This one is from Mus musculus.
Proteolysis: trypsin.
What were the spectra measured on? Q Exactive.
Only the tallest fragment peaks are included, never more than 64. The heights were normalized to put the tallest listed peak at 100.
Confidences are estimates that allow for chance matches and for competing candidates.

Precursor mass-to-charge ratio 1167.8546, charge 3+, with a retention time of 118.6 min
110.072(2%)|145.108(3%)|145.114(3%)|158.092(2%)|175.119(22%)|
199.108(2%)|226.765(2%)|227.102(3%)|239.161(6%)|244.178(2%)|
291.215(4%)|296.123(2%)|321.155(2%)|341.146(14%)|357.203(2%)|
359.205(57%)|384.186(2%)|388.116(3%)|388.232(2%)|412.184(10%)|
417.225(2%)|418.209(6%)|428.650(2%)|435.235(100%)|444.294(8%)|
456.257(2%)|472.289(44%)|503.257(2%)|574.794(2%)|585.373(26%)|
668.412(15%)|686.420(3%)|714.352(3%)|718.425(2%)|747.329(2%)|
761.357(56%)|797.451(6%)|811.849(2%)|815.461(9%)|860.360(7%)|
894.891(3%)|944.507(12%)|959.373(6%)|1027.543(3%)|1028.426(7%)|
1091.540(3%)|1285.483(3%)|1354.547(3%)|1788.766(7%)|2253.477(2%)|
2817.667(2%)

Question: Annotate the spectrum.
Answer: 175.119 = y_1 +R, 435.235 = y_3 +PY, 761.357 = y_6 +PND, 574.794 = y_8(2+) +K[iTRAQ4plex]D, 811.849 = y_12(2+), 244.178 = b_1 +[iTRAQ4plex]-V, 359.205 = b_2 +D, 472.289 = b_3 +I, 585.373 = b_4 +I, 686.420 = b_5 +T, 815.461 = b_6 +E, 944.507 = b_7 +E, 1091.540 = b_8 +M[Oxidation], 158.092 = y_1-NH3, 321.155 = y_2-NH3, 417.225 = y_3-H2O, 418.209 = y_3-NH3, 1788.766 = y_14-H3PO4, 894.891 = y_14-H3PO4(2+), 668.412 = b_5-H2O, 797.451 = b_6-H2O, 1027.543 = b_8-CH4SO, 444.294 = a_3, 199.108 = int(PE-CO), 227.102 = int(PE), 341.146 = int(PEN), 388.232 = int(DK[iTRAQ4plex]), 412.184 = int(PENA), 503.257 = int(DDK[iTRAQ4plex]), 145.108 = tag ion

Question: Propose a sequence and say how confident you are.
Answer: [iTRAQ4plex]-VDIITEEM[Oxidation]PENALPS[Phospho]DEDDK[iTRAQ4plex]DPNDPYR
Assignment confidence: 0.99

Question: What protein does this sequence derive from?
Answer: AP-3 complex subunit delta-1 (Ap3d1, O54774), residues 770 to 796.